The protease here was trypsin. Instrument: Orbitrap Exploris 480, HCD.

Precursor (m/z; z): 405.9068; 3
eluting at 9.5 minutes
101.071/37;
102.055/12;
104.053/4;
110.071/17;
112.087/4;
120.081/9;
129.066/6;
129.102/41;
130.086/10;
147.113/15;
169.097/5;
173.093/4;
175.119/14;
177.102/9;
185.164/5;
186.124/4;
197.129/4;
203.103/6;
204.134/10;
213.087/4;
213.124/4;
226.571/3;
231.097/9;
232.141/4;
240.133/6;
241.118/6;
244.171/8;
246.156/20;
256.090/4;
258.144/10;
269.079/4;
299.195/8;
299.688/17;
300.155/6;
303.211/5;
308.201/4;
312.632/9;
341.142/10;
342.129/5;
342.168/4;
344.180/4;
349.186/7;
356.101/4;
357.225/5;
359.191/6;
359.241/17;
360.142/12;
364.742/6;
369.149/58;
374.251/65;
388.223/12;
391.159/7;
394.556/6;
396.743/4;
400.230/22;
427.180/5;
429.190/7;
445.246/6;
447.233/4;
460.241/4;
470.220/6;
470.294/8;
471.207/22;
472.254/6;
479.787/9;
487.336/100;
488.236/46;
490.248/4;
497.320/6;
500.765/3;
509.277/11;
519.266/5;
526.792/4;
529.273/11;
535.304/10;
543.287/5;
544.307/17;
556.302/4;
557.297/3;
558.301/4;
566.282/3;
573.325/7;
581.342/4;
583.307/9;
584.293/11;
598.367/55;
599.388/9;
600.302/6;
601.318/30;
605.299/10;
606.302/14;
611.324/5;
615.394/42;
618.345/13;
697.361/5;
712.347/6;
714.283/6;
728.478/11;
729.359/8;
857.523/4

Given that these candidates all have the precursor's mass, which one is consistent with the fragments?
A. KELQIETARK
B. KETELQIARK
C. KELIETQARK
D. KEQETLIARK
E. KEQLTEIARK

The answer is B, KETELQIARK. Matched ions (b and y): 7 for A, 17 for B, 7 for C, 9 for D and 9 for E.

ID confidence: very high
Annotation: 147.113 [y1+], 303.211 [y2+], 374.251 [y3+], 487.336 [y4+], 244.171 [y4++], 615.394 [y5+], 308.201 [y5++], 728.478 [y6+], 364.742 [y6++], 857.523 [y7+], 479.787 [y8++], 544.307 [y9++], 258.144 [b2+], 359.191 [b3+], 488.236 [b4+], 601.318 [b5+], 535.304 [b9++], 129.102 [y1-H2O+], 130.086 [y1-NH3+], 357.225 [y3-NH3+], 598.367 [y5-NH3+], 299.688 [y5-NH3++], 240.133 [b2-H2O+], 241.118 [b2-NH3+], 342.168 [b3-NH3+], 470.220 [b4-H2O+], 471.207 [b4-NH3+], 583.307 [b5-H2O+], 584.293 [b5-NH3+], 712.347 [b6-NH3+], 526.792 [b9-NH3++], 460.241 [a4+], 573.325 [a5+], 400.230 [precursor-NH3+++], 203.103 [int(ET-CO)], 213.087 [int(ET-H2O)], 231.097 [int(ET)], 342.129 [int(ETE-H2O)], 344.180 [int(TEL)], 360.142 [int(ETE)], 101.071 [immonium Q], 102.055 [immonium E], 112.087 [immonium R-NH3]